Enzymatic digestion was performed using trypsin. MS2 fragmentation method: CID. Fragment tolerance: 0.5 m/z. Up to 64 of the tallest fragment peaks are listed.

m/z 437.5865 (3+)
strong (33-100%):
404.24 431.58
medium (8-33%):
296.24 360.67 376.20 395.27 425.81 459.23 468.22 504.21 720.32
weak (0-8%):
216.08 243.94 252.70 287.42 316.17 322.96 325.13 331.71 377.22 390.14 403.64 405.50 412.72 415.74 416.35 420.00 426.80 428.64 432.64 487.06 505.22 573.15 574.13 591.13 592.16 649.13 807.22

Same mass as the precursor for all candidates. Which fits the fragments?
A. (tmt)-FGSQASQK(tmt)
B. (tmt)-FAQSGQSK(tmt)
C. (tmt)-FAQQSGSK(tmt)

Option A: (tmt)-FGSQASQK(tmt). Tally of matched b and y ions: 11 for A, 8 for B and 4 for C.

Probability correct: 99%
Matched peaks:
252.70  y2²⁺
296.24  y3²⁺
316.17  b4-H2O²⁺
325.13  b4²⁺
331.71  y4²⁺
360.67  b5²⁺
376.20  y1
395.27  b6-H2O²⁺
404.24  b6²⁺
431.58  prec-H2O³⁺
468.22  b7²⁺ or y7²⁺
504.21  y2
505.22  y2 M+1
591.13  y3
592.16  y3 M+1
649.13  b4
720.32  b5
807.22  b6